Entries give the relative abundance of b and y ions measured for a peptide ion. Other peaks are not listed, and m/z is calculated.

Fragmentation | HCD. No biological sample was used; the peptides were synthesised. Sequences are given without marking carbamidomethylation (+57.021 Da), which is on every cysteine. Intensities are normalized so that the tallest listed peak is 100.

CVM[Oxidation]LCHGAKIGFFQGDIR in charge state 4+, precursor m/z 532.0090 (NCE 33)
175.119/15 "y1" | 260.106/8 "b2" | 288.203/100 "y2" | 368.193/2 "y6^2" | 403.230/2 "y3" | 407.142/8 "b3" | 460.251/31 "y4" | 482.593/6 "y13^3" | 588.310/27 "y5" | 622.291/2 "b11^2" |
622.643/9 "y16^3" | 654.857/6 "y12^2" | 723.386/9 "y13^2" | 735.378/15 "y6" | 803.401/6 "y14^2" | 859.943/2 "y15^2" | 882.447/4 "y7" | 939.468/14 "y8" | 945.374/2 "b8" | 1052.552/3 "y9"

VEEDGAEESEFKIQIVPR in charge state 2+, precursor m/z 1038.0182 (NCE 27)
175.119/4 "y1" | 229.118/10 "b2" | 272.172/42 "y2" | 358.161/4 "b3" | 371.240/26 "y3" | 473.188/5 "b4" | 484.324/10 "y4" | 601.246/6 "b6" | 608.856/3 "y10^2" | 612.383/43 "y5" |
673.377/7 "y11^2" | 725.467/26 "y6" | 730.289/11 "b7" | 737.899/11 "y12^2" | 773.417/10 "y13^2" | 801.928/100 "y14^2" | 853.562/19 "y7" | 859.332/7 "b8" | 859.441/38 "y15^2" | 923.963/65 "y16^2" |
946.364/4 "b9" | 988.484/22 "y17^2" | 1000.630/25 "y8" | 1075.406/5 "b10" | 1129.673/14 "y9" | 1216.705/39 "y10" | 1222.475/6 "b11" | 1345.747/34 "y11" | 1350.570/7 "b12" | 1463.654/20 "b13" |
1474.790/26 "y12" | 1545.827/6 "y13" | 1591.712/7 "b14" | 1602.849/9 "y14" | 1704.796/14 "b15" | 1717.875/6 "y15" | 1803.865/18 "b16" | 1846.918/3 "y16" | 1900.917/3 "b17"

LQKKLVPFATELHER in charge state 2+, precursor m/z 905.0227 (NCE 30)
175.119/10 "y1" | 242.150/15 "b2" | 370.245/3 "b3" | 498.340/6 "b4" | 611.424/12 "b5" | 710.492/25 "b6" | 720.404/3 "y12^2" | 784.451/14 "y13^2" | 848.481/3 "y14^2" | 1002.500/3 "y8" |
1099.553/100 "y9" | 1198.621/25 "y10" | 1311.706/23 "y11" | 1439.801/14 "y12"

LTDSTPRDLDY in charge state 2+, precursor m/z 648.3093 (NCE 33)
182.081/19 "y1" | 215.139/24 "b2" | 297.108/7 "y2" | 330.166/5 "b3" | 417.198/3 "b4" | 615.298/4 "b6" | 681.320/3 "y5" | 778.373/70 "y6" | 879.421/18 "y7" | 886.427/7 "b8" |
966.453/61 "y8" | 999.511/4 "b9" | 1081.480/100 "y9" | 1114.537/14 "b10" | 1182.527/39 "y10"

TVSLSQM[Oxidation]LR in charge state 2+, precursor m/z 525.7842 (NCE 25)
175.119/3 "y1" | 201.123/71 "b2" | 282.152/1 "y4^2" | 288.155/16 "b3" | 288.203/3 "y2" | 325.668/4 "y5^2" | 382.210/2 "y6^2" | 401.239/2 "b4" | 425.726/15 "y7^2" | 435.238/3 "y3" |
475.260/3 "y8^2" | 488.271/1 "b5" | 563.297/8 "y4" | 616.330/1 "b6" | 650.329/37 "y5" | 763.413/11 "y6" | 850.445/100 "y7" | 876.450/1 "b8" | 949.514/1 "y8"

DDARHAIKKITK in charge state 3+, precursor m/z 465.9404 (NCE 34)
147.113/100 "y1" | 231.061/13 "b2" | 248.160/30 "y2" | 298.133/47 "b5^2" | 309.221/10 "y5^2" | 333.651/52 "b6^2" | 361.245/18 "y3" | 365.763/14 "y6^2" | 390.193/8 "b7^2" | 401.281/18 "y7^2" |
458.199/17 "b4" | 489.340/32 "y4" | 518.288/43 "b9^2" | 574.830/44 "b10^2" | 583.380/23 "y10^2" | 595.258/48 "b5" | 617.434/51 "y5" | 625.354/55 "b11^2" | 666.295/45 "b6" | 730.519/18 "y6" |
779.379/37 "b7" | 907.474/14 "b8"